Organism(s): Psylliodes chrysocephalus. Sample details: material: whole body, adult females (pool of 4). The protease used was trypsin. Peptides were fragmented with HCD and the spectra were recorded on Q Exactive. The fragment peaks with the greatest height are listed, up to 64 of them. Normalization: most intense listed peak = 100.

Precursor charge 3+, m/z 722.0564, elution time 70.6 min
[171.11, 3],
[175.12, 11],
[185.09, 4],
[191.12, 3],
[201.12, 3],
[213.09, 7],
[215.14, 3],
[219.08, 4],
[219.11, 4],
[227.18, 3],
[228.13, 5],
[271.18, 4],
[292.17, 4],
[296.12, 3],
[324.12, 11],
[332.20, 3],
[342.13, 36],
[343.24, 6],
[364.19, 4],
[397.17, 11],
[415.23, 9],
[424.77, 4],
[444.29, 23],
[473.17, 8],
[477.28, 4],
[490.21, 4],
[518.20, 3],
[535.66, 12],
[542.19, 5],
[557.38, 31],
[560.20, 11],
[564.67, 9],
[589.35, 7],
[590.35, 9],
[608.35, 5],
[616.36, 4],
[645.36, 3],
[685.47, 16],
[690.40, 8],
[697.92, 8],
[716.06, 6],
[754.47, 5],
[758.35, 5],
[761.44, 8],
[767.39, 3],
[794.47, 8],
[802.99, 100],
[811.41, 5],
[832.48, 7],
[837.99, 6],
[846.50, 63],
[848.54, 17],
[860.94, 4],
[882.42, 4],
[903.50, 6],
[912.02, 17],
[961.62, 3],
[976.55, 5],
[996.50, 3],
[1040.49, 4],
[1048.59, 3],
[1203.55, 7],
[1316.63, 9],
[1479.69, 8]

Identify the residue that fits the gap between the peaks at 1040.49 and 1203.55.
The residue mass of tyrosine (Y) is 163.06, which matches the gap of 163.06.

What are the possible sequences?
[-17.0265]-QTEMSPLNRYLYKLGVLR
Assignment confidence: confident, 99%

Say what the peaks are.
  175.12 y1
  444.29 y4
  557.38 y5
  685.47 y6
  343.24 y6^2
  848.54 y7
  424.77 y7^2
  961.62 y8
  697.92 y11^2
  802.99 y13^2
  846.50 y14^2
  912.02 y15^2
  608.35 y15^3
  976.55 y16^2
  213.09 b2
  342.13 b3
  473.17 b4
  560.20 b5
  1040.49 b9
  1203.55 b10
  1316.63 b11
  1479.69 b12
  860.94 b14^2
  271.18 y2-17
  794.47 y13-17^2
  837.99 y14-17^2
  903.50 y15-17^2
  324.12 b3-18
  542.19 b5-18
  185.09 a2
  716.06 prec-18^3
  171.11 internal-LG
  219.08 internal-MS
  228.13 internal-LN
  292.17 internal-YK